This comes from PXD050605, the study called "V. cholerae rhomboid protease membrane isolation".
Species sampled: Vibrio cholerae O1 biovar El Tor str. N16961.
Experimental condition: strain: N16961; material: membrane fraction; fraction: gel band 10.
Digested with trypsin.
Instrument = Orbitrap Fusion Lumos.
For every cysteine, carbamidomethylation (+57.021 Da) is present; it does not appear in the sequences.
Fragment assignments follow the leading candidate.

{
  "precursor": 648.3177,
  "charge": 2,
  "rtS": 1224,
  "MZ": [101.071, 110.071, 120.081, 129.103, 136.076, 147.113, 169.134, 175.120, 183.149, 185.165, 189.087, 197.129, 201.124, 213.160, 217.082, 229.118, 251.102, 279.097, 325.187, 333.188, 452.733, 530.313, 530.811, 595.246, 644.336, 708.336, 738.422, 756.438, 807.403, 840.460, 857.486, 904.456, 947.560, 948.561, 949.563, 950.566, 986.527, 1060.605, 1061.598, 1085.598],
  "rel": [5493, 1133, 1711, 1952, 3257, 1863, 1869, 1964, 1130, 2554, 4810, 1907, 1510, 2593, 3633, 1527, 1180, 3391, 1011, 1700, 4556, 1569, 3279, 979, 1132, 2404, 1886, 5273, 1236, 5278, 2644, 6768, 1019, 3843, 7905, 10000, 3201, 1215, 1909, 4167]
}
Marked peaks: 136.076 is immonium Y, 175.120 is y1, 251.102 is a2, 279.097 is b2, 333.188 is y3, 452.733 is y8++, 595.246 is y5, 644.336 is y6-CH4SO, 708.336 is y6, 807.403 is y7, 840.460 is y8-CH4SO, 904.456 is y8
ID: YDIPVIM(ox)DSAR
Match probability: 99%
Other possibilities: none found
Modified residues: oxidation on M7 | Formula: C56H90N14O19S | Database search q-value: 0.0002 | Protein: Tryptophanase (tnaA, Q9KN05) | Measured neutral mass: 1294.621 Da | Order taken from the database: Y1-D2, M7-D8, S9-A10